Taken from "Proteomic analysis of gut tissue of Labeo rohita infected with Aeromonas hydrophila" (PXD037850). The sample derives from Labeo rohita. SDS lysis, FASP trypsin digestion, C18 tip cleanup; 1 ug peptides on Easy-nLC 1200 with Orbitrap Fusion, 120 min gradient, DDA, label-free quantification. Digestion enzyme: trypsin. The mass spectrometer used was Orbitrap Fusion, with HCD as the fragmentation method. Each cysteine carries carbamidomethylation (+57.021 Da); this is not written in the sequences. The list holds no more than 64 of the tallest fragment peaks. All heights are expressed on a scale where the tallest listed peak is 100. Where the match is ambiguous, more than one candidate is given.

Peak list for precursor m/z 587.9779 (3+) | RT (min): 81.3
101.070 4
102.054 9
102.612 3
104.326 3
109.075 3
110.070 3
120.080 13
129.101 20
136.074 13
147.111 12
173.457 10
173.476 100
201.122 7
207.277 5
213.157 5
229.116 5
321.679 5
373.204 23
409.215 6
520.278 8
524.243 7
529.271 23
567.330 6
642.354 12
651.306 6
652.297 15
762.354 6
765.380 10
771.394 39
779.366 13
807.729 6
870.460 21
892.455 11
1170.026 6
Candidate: RSDLGLEVIQMFPEK
Certainty: very strong, 99%
Other possibilities: none close
Modifications: none
Intensity explained: 55%
Cleavages seen: 9 of 14
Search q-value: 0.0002
Measured neutral mass: 1760.912 Da
Stretches of unproven order: R1-G5, P13-E14
Ions assigned: 101.070 Q immonium, 102.054 E immonium, 120.080 F immonium, 129.101 y1-H2O, 147.111 y1, 201.122 internal DL-CO, 213.157 internal VI, 229.116 internal DL, 321.679 b6^2+, 373.204 y3, 520.278 y4, 529.271 b5, 642.354 b6, 651.306 y5, 762.354 y6-NH3, 771.394 b7, 779.366 y6, 870.460 b8, 892.455 y7